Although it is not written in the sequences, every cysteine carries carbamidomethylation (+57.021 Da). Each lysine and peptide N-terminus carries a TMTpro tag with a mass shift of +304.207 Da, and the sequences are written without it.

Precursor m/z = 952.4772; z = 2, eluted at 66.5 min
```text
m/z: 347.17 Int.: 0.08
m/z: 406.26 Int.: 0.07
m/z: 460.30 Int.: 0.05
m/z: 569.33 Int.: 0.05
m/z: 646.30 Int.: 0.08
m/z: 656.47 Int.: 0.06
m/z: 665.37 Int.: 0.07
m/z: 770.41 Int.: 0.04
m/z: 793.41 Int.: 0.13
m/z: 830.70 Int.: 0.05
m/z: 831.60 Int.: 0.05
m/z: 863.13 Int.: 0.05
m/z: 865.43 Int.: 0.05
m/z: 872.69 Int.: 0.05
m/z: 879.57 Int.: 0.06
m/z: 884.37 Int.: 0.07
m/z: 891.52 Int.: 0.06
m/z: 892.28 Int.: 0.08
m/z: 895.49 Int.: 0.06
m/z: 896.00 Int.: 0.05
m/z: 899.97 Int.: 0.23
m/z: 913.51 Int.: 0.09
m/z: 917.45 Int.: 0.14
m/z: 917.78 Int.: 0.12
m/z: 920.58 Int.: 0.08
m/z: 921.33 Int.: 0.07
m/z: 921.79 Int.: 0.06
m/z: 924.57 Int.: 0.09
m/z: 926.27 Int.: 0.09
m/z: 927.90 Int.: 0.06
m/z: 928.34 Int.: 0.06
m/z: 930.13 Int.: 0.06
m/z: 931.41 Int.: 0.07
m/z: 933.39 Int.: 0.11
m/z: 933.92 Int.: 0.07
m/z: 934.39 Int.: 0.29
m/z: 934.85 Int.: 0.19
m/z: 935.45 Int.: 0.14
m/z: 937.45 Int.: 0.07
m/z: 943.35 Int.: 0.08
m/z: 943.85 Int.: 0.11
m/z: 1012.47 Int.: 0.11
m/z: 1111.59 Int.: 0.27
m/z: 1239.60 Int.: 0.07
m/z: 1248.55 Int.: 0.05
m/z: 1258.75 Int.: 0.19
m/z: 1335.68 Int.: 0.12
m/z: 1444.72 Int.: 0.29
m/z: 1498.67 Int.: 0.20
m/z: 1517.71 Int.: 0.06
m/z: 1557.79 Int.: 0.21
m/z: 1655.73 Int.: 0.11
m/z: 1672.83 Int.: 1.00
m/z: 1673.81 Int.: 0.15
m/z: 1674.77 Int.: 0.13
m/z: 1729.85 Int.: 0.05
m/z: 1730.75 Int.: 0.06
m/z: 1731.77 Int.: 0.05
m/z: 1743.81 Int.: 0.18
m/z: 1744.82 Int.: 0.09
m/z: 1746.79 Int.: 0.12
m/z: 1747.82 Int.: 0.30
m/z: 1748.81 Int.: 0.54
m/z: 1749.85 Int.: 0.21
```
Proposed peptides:
1. TYSNNGAVFGELDGR | 99%
Mods: only the fixed ones
Formula: C76[13C]7H127N21[15N]2O28
Calculated monoisotopic mass: 1902.9396 Da
Precursor mass error: +0.1 ppm
Matched intensity: 46%
Cleavages seen: 12 of 14
Annotation:
```text
m/z: 347.17 Int.: 0.08 y(3)
m/z: 406.26 Int.: 0.07 b(1)
m/z: 460.30 Int.: 0.05 y(4)
m/z: 569.33 Int.: 0.05 b(2)
m/z: 646.30 Int.: 0.08 y(6)
m/z: 656.47 Int.: 0.06 b(3)
m/z: 665.37 Int.: 0.07 ?
m/z: 770.41 Int.: 0.04 b(4)
m/z: 793.41 Int.: 0.13 y(7)
m/z: 830.70 Int.: 0.05 ?
m/z: 831.60 Int.: 0.05 ?
m/z: 863.13 Int.: 0.05 ?
m/z: 865.43 Int.: 0.05 ?
m/z: 872.69 Int.: 0.05 ?
m/z: 879.57 Int.: 0.06 ?
m/z: 884.37 Int.: 0.07 b(5)
m/z: 891.52 Int.: 0.06 ?
m/z: 892.28 Int.: 0.08 ?
m/z: 895.49 Int.: 0.06 ?
m/z: 896.00 Int.: 0.05 ?
m/z: 899.97 Int.: 0.23 ?
m/z: 913.51 Int.: 0.09 a(6)
m/z: 917.45 Int.: 0.14 ?
m/z: 917.78 Int.: 0.12 ?
m/z: 920.58 Int.: 0.08 ?
m/z: 921.33 Int.: 0.07 ?
m/z: 921.79 Int.: 0.06 ?
m/z: 924.57 Int.: 0.09 b(6)-NH3
m/z: 926.27 Int.: 0.09 ?
m/z: 927.90 Int.: 0.06 ?
m/z: 928.34 Int.: 0.06 ?
m/z: 930.13 Int.: 0.06 ?
m/z: 931.41 Int.: 0.07 ?
m/z: 933.39 Int.: 0.11 ?
m/z: 933.92 Int.: 0.07 ?
m/z: 934.39 Int.: 0.29 ?
m/z: 934.85 Int.: 0.19 ?
m/z: 935.45 Int.: 0.14 ?
m/z: 937.45 Int.: 0.07 ?
m/z: 943.35 Int.: 0.08 precursor-H2O 2+
m/z: 943.85 Int.: 0.11 ?
m/z: 1012.47 Int.: 0.11 b(7)
m/z: 1111.59 Int.: 0.27 b(8)
m/z: 1239.60 Int.: 0.07 ?
m/z: 1248.55 Int.: 0.05 y(12)
m/z: 1258.75 Int.: 0.19 b(9)
m/z: 1335.68 Int.: 0.12 y(13)
m/z: 1444.72 Int.: 0.29 b(11)
m/z: 1498.67 Int.: 0.20 y(14)
m/z: 1517.71 Int.: 0.06 ?
m/z: 1557.79 Int.: 0.21 b(12)
m/z: 1655.73 Int.: 0.11 b(13)-NH3
m/z: 1672.83 Int.: 1.00 b(13)
m/z: 1673.81 Int.: 0.15 b(13) M+1
m/z: 1674.77 Int.: 0.13 ?
m/z: 1729.85 Int.: 0.05 b(14)
m/z: 1730.75 Int.: 0.06 b(14) M+1
m/z: 1731.77 Int.: 0.05 ?
m/z: 1743.81 Int.: 0.18 ?
m/z: 1744.82 Int.: 0.09 ?
m/z: 1746.79 Int.: 0.12 ?
m/z: 1747.82 Int.: 0.30 ?
m/z: 1748.81 Int.: 0.54 ?
m/z: 1749.85 Int.: 0.21 ?
```

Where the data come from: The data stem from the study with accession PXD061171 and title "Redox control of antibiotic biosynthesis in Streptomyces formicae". Organism of origin: Streptomyces formicae. Experimental condition: material: whole-cell biomass; medium: SFM agar; time: 5 days growth. The proteins underwent trypsin digestion. Which instrument and fragmentation? Orbitrap Eclipse and CID. Low-resolution MS/MS; allow 0.5 m/z on fragment masses.